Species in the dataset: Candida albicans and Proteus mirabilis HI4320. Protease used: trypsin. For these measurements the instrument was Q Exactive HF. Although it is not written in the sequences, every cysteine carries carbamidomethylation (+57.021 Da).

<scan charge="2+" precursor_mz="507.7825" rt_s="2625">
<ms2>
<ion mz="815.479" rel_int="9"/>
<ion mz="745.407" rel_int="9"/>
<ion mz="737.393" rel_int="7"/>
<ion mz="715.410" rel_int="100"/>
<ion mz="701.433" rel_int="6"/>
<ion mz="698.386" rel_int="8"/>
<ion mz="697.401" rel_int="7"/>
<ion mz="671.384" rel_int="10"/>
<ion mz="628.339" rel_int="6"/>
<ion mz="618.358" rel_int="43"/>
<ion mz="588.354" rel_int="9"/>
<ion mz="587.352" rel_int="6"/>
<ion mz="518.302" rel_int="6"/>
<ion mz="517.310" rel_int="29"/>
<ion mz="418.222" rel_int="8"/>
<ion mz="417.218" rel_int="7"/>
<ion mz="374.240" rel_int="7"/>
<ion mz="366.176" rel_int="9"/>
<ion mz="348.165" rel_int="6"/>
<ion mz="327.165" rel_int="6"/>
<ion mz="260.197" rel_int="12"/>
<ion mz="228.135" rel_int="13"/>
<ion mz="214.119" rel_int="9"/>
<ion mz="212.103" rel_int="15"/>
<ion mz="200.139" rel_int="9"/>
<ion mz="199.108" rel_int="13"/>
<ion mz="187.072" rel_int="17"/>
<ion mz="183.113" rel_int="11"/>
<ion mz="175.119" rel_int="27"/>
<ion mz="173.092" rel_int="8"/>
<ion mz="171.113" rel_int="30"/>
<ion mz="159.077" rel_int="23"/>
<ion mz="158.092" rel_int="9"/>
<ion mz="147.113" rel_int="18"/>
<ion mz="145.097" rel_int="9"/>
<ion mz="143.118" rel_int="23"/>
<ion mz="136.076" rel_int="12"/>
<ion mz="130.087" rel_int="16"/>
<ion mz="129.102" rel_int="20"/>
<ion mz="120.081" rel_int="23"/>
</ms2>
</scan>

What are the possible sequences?
DAIPTGATLR
Posterior probability: 99%
Other contenders: none

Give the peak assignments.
{"y1": 175.119, "y5": 517.310, "y6": 618.358, "y7": 715.410, "b2": 187.072, "y1-NH3": 158.092, "y7-H2O": 697.401, "y7-NH3": 698.386, "a2": 159.077, "AT-CO internal": 145.097, "PT-CO internal": 171.113, "AT internal": 173.092, "PT internal": 199.108, "PTGA internal": 327.165}

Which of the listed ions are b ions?
b2.

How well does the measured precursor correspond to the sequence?
The m/z calculates to 507.7826, so the error is -0.1 ppm.

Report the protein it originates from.
2-oxoglutarate dehydrogenase E1 component (sucA, B4ESQ9, Proteus mirabilis), residues 892 to 901.